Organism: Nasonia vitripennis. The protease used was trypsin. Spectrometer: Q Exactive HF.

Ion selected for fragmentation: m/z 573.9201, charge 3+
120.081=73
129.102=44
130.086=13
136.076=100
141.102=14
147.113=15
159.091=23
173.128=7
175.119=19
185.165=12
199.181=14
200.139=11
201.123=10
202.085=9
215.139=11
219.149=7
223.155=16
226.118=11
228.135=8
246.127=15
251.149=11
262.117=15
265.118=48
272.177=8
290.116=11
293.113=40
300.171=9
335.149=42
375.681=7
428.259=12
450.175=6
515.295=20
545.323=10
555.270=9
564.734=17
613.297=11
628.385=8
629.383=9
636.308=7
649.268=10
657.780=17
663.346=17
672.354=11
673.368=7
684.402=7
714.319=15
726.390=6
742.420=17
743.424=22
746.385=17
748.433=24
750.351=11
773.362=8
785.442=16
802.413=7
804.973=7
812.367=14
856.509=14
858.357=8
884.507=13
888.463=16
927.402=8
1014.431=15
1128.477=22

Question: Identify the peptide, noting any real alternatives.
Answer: YELWNSDSFKDC[Carbamidomethyl]R
Confidence in the match: 0.99

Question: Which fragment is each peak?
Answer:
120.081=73 [imm F]
129.102=44 [n/a]
130.086=13 [n/a]
136.076=100 [imm Y]
141.102=14 [n/a]
147.113=15 [n/a]
159.091=23 [imm W]
173.128=7 [n/a]
175.119=19 [y1]
185.165=12 [n/a]
199.181=14 [n/a]
200.139=11 [n/a]
201.123=10 [n/a]
202.085=9 [n/a]
215.139=11 [n/a]
219.149=7 [n/a]
223.155=16 [n/a]
226.118=11 [n/a]
228.135=8 [n/a]
246.127=15 [n/a]
251.149=11 [n/a]
262.117=15 [n/a]
265.118=48 [a2]
272.177=8 [LW-CO internal]
290.116=11 [n/a]
293.113=40 [b2]
300.171=9 [LW internal]
335.149=42 [y2]
375.681=7 [n/a]
428.259=12 [n/a]
450.175=6 [y3]
515.295=20 [n/a]
545.323=10 [n/a]
555.270=9 [n/a]
564.734=17 [y9^2]
613.297=11 [n/a]
628.385=8 [n/a]
629.383=9 [n/a]
636.308=7 [n/a]
649.268=10 [y10-NH3^2]
657.780=17 [y10^2]
663.346=17 [n/a]
672.354=11 [n/a]
673.368=7 [n/a]
684.402=7 [n/a]
714.319=15 [y11^2]
726.390=6 [n/a]
742.420=17 [n/a]
743.424=22 [n/a]
746.385=17 [n/a]
748.433=24 [n/a]
750.351=11 [n/a]
773.362=8 [n/a]
785.442=16 [n/a]
802.413=7 [n/a]
804.973=7 [n/a]
812.367=14 [y6]
856.509=14 [n/a]
858.357=8 [n/a]
884.507=13 [n/a]
888.463=16 [n/a]
927.402=8 [y7]
1014.431=15 [y8]
1128.477=22 [y9]